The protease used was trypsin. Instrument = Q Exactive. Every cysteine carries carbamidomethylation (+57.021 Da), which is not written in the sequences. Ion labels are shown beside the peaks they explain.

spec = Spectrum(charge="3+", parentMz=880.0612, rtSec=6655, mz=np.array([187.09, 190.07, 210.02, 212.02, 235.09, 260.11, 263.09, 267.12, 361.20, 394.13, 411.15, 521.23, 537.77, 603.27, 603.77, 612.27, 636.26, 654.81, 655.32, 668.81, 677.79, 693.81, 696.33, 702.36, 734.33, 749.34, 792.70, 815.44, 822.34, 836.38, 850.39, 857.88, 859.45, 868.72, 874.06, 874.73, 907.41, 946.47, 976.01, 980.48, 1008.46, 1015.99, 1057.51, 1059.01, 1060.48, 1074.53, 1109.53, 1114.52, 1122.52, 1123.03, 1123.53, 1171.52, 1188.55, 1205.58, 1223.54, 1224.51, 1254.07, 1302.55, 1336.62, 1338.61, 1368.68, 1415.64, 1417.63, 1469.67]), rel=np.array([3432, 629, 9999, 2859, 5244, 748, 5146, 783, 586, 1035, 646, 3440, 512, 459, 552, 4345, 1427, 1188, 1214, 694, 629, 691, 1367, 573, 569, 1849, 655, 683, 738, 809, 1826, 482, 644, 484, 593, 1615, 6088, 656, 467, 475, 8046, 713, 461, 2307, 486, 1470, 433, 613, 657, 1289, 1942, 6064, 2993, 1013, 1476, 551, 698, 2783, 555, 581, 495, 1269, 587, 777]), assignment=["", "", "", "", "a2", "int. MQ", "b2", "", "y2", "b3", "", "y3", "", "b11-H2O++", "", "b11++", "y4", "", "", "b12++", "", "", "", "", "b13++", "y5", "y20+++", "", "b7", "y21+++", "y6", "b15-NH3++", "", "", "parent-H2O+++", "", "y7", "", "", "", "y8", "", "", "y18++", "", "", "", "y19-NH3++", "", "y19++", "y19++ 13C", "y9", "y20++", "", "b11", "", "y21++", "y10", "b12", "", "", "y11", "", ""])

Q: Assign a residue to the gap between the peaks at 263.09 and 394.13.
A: The peaks are 131.04 apart, matching methionine (M) with residue mass 131.04.

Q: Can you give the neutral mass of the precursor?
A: The m/z less the proton mass (1.00728), all multiplied by 3, is 2637.162 Da.

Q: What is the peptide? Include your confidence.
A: MMMQSGRKGTDIMYTGTLDCWR - very high, 99%